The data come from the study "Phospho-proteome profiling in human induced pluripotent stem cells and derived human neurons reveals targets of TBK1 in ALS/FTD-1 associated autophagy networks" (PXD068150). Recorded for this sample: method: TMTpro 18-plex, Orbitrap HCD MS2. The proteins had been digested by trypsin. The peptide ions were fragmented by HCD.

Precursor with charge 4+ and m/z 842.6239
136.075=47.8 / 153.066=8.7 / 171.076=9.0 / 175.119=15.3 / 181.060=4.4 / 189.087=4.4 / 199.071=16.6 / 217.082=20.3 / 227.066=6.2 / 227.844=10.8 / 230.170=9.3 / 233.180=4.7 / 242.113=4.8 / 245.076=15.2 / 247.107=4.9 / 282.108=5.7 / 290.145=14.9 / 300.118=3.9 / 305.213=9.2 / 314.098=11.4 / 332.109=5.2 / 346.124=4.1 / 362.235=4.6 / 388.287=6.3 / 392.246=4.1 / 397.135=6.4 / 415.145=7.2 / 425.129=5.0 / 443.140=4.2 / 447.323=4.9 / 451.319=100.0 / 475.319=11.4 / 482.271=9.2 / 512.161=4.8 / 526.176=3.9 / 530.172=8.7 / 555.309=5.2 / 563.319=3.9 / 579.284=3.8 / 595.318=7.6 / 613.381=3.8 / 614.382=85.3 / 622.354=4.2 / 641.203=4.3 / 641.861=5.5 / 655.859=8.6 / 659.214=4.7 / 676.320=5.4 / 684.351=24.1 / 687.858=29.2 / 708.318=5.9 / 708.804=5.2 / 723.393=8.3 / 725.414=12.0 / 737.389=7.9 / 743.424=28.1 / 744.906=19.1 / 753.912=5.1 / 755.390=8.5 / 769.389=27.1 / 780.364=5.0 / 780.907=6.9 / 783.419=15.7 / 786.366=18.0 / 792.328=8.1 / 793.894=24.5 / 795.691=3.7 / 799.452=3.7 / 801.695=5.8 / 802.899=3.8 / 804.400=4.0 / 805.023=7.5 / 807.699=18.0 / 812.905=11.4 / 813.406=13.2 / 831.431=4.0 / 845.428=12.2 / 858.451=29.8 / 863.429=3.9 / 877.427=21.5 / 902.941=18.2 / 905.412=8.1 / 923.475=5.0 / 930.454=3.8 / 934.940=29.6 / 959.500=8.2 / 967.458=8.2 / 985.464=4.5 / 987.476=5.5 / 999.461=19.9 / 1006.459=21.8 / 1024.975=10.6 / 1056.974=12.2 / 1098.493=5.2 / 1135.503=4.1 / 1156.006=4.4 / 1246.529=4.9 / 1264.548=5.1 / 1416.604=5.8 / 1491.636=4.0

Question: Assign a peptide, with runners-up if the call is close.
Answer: [TMTpro]-GLM[Oxidation]AGGRPEGQYSEDEDT[Phospho]DTDEYK[TMTpro]
Reliability: 98%

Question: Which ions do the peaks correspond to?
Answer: {"451.319": "y1", "614.382": "y2", "743.424": "y3", "858.451": "y4", "959.500": "y5", "362.235": "b1", "475.319": "b2", "622.354": "b3", "482.271": "b7++", "595.318": "b9++", "687.858": "b11++", "769.389": "b12++", "812.905": "b13++", "877.427": "b14++", "934.940": "b15++", "999.461": "b16++", "1056.974": "b17++", "725.414": "y3-H2O", "579.284": "y7-H3PO4++", "804.400": "b13-NH3++", "1098.493": "b18-H3PO4++", "1156.006": "b19-H3PO4++", "447.323": "a2", "189.087": "internal SE-CO", "199.071": "internal SE-H2O", "217.082": "internal SE", "227.066": "internal ED-H2O", "245.076": "internal ED", "314.098": "internal SED-H2O", "332.109": "internal SED", "346.124": "internal TDE", "136.075": "Y immonium", "305.213": "cleaved tag", "813.406": "b13++ isotope"}

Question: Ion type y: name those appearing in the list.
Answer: y1, y2, y3, y4 and y5.

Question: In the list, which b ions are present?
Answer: b1, b2, b3, b7, b9, b11, b12, b13, b14, b15, b16 and b17.